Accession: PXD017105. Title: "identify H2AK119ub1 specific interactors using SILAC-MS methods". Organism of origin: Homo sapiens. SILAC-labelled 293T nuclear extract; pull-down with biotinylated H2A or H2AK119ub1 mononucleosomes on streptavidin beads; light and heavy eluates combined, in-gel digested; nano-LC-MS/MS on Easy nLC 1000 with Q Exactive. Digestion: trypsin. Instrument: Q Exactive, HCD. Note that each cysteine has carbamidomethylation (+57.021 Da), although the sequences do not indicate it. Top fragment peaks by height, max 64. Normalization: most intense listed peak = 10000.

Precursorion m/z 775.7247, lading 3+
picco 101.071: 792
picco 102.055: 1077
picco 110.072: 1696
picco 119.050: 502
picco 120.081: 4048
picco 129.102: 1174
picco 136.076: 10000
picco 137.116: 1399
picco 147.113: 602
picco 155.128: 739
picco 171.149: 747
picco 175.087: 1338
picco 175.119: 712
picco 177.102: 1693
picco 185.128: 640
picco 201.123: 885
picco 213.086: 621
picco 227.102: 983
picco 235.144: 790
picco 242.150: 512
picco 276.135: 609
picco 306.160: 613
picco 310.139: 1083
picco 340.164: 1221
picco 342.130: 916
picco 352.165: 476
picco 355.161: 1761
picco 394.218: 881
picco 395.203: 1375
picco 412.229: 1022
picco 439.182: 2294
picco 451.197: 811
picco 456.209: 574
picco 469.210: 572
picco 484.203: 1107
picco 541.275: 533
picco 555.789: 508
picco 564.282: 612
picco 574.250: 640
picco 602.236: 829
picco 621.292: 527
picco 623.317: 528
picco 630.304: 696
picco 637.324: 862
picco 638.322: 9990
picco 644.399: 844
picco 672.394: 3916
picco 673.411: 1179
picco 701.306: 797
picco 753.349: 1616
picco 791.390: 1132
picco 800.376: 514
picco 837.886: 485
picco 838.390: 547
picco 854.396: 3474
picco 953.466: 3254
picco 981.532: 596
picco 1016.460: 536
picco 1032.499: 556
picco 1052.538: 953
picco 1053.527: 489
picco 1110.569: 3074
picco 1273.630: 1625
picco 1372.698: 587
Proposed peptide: K(+8.01)AGFFLPPDEYVVTDPEQEK(+8.01) (99%)
Modified residues: a heavy SILAC label on K1 and a heavy SILAC label on K20 | Elemental formula: C95[13C]12H157N19[15N]4O34 | Calculated mass: 2324.1547 Da | Mass error: -1.1 ppm | Backbone bonds with an ion: 11 of 19 | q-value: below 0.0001 | Protein's organism: Homo sapiens | Observed mass: 2324.152 Da
Fragment assignments:
m/z 101.071: Q immonium
m/z 102.055: E immonium
m/z 120.081: F immonium
m/z 136.076: Y immonium
m/z 137.116: y1-H2O
m/z 155.128: y1
m/z 201.123: internal-VT
m/z 213.086: internal-PD
m/z 227.102: internal-PE
m/z 276.135: internal-AGF
m/z 310.139: internal-PPD
m/z 342.130: internal-PDE
m/z 352.165: internal-GFF
m/z 355.161: internal-PEQ
m/z 394.218: y3-H2O
m/z 395.203: y3-NH3
m/z 412.229: y3
m/z 439.182: internal-PPDE
m/z 484.203: internal-PEQE
m/z 541.275: y4
m/z 555.789: b10 2+
m/z 621.292: y5-NH3
m/z 637.324: b11 2+
m/z 638.322: y5
m/z 644.399: a6
m/z 672.394: b6
m/z 753.349: y6
m/z 854.396: y7
m/z 953.466: y8
m/z 981.532: b9
m/z 1052.538: y9
m/z 1110.569: b10
m/z 1273.630: b11
m/z 1372.698: b12